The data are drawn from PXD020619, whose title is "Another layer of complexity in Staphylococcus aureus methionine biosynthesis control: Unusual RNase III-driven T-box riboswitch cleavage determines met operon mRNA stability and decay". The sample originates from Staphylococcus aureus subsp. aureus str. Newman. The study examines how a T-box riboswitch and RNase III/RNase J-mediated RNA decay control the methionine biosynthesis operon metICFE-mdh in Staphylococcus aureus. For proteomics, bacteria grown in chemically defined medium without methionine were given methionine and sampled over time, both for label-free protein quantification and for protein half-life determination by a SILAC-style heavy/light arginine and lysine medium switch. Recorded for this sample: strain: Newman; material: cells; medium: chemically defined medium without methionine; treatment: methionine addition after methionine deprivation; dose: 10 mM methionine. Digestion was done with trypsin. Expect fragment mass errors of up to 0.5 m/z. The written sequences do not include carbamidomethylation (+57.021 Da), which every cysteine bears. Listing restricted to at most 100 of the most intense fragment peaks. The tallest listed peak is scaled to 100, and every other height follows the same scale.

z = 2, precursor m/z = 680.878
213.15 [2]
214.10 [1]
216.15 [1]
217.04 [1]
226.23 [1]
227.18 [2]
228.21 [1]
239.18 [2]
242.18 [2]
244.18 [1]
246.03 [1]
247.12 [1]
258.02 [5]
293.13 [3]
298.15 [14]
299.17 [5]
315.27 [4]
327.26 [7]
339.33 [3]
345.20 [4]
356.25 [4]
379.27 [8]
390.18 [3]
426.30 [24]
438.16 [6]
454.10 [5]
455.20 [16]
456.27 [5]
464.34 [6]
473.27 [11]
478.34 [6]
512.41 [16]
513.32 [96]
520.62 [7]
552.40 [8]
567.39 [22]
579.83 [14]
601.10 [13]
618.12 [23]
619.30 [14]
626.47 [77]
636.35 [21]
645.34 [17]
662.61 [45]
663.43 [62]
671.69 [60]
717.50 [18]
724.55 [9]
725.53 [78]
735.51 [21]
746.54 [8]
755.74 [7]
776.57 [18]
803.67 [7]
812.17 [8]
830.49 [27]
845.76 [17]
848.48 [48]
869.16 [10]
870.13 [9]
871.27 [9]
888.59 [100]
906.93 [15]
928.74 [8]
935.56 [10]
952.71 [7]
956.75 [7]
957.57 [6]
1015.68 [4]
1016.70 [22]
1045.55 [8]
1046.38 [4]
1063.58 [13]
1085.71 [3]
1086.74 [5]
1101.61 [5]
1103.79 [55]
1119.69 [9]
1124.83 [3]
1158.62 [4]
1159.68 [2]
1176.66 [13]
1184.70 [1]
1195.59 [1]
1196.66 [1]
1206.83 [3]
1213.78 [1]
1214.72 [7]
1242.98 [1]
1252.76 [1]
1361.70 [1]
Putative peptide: TGVSQYVLSQLR(+10.01) - 99%
Modifications: a heavy SILAC label on R12 | Intensity explained: 61% | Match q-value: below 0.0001 | Protein match: Uncharacterized protein (NWMN_1220, A0A0H3K8C6) | Position in protein: 25-36 | Observed mass: 1359.741 Da
Peak identities: 298.15 -> y2+; 327.26 -> b4-H2O+; 345.20 -> b4+; 426.30 -> y3+; 455.20 -> b5-H2O+; 473.27 -> b5+; 513.32 -> y4+; 552.40 -> y9++; 626.47 -> y5+; 636.35 -> b6+; 671.69 -> prec-H2O++; 717.50 -> b7-H2O+; 725.53 -> y6+; 735.51 -> b7+; 830.49 -> b8-H2O+; 848.48 -> b8+; 888.59 -> y7+; 935.56 -> b9+; 1016.70 -> y8+; 1045.55 -> b10-H2O+; 1046.38 -> b10-H2O+ iso1; 1063.58 -> b10+; 1085.71 -> y9-H2O+; 1086.74 -> y9-NH3+; 1103.79 -> y9+; 1158.62 -> b11-H2O+; 1176.66 -> b11+; 1184.70 -> y10-H2O+